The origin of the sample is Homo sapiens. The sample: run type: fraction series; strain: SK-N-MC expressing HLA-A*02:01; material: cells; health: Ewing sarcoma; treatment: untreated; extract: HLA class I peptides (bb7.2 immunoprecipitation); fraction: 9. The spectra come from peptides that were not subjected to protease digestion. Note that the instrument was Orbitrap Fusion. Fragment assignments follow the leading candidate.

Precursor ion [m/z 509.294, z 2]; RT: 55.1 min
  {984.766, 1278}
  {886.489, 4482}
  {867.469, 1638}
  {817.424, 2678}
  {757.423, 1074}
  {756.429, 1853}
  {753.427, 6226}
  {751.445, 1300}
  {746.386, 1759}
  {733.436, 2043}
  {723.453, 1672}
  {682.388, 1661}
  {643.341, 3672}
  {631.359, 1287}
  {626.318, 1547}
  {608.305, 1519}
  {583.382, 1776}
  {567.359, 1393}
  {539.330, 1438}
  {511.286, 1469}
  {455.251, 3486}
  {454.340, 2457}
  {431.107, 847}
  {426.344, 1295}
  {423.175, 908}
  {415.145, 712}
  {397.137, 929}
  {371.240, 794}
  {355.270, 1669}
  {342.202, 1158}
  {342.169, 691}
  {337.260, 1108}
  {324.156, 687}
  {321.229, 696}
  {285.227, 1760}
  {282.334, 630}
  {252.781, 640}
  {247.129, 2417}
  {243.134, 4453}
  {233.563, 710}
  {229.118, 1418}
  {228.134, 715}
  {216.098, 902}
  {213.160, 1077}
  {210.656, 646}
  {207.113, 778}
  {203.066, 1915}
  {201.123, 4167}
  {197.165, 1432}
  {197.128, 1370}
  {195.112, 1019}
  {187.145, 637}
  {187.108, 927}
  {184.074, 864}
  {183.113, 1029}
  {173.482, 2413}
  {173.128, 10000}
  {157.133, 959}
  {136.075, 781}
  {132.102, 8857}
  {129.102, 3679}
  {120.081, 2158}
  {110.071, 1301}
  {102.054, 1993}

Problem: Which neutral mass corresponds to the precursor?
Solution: Taking the proton mass 1.00728 off the m/z and then multiplying by 2 gives 1016.573 Da.

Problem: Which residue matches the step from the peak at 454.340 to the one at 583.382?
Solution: For a gap of 129.042, the match is glutamate (E), with residue mass 129.043.

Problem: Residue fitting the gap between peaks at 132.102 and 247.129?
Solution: For a gap of 115.027, the match is aspartate (D), with residue mass 115.027.

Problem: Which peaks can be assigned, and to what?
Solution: 132.102 y1+ | 247.129 y2+ | 355.270 b3+ | 454.340 b4+ | 583.382 b5+ | 886.489 b8+ | 229.118 y2-H2O+ | 337.260 b3-H2O+ | 426.344 a4+ | 342.202 int(LVE) | 102.054 imm. E

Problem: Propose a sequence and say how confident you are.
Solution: KLLVETSDL
Probability: 0.98
Other contenders: none found

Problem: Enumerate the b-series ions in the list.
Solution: b3, b4, b5 and b8.